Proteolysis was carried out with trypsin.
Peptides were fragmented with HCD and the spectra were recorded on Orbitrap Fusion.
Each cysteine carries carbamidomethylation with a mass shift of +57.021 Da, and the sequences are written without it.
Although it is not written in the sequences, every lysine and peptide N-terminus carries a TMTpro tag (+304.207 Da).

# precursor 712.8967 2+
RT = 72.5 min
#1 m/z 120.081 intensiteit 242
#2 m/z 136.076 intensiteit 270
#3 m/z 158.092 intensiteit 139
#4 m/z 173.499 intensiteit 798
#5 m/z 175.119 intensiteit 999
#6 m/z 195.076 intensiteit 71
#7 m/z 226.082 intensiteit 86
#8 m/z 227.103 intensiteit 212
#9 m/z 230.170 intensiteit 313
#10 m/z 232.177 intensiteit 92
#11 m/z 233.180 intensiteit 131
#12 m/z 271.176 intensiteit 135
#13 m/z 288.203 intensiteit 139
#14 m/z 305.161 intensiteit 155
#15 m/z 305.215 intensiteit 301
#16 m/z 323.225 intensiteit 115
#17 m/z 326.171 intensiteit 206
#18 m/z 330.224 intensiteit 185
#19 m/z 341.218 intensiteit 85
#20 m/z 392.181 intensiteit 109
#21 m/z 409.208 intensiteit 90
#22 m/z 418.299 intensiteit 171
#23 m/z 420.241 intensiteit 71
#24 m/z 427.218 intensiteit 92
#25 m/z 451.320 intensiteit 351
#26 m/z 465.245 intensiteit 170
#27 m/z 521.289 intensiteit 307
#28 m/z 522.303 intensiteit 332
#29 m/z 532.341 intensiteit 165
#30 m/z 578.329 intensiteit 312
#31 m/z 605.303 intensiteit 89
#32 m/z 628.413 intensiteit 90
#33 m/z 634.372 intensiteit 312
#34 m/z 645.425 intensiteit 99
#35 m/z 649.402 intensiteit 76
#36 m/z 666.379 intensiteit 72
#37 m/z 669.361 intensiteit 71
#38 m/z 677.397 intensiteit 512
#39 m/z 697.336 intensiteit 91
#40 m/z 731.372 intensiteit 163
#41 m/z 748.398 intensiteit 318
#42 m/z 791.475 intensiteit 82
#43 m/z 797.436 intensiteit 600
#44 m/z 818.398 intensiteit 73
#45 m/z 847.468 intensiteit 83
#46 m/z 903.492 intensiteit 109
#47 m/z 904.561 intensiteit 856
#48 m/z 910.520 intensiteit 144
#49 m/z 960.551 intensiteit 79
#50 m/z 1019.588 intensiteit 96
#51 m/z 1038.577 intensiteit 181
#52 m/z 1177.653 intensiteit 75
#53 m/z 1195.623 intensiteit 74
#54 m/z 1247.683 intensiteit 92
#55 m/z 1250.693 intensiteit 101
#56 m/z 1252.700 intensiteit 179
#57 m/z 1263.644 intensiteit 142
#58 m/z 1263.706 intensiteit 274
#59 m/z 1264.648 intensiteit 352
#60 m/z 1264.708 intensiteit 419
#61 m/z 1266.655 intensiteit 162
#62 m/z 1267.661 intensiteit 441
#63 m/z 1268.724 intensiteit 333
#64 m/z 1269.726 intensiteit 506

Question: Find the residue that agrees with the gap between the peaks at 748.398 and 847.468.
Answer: Observed 99.070, residue mass 99.068, matched to valine (V).

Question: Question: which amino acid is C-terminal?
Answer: Arginine (R)

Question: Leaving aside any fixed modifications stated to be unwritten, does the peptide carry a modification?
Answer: None to report.

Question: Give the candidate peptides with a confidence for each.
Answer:
1. CLVPEVTFR (prob. 99%)

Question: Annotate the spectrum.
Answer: 120.081 = imm F, 158.092 = y1-NH3, 175.119 = y1, 305.161 = y2-NH3, 305.215 = cleaved tag, 326.171 = int(VPE), 427.218 = int(PEVT), 465.245 = b1, 522.303 = y4, 578.329 = b2, 649.402 = a3, 677.397 = b3, 731.372 = y6-NH3, 748.398 = y6, 847.468 = y7, 903.492 = b5, 960.551 = y8

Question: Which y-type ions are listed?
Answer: y1, y4, y6, y7 and y8.

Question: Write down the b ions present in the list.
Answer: b1, b2, b3 and b5.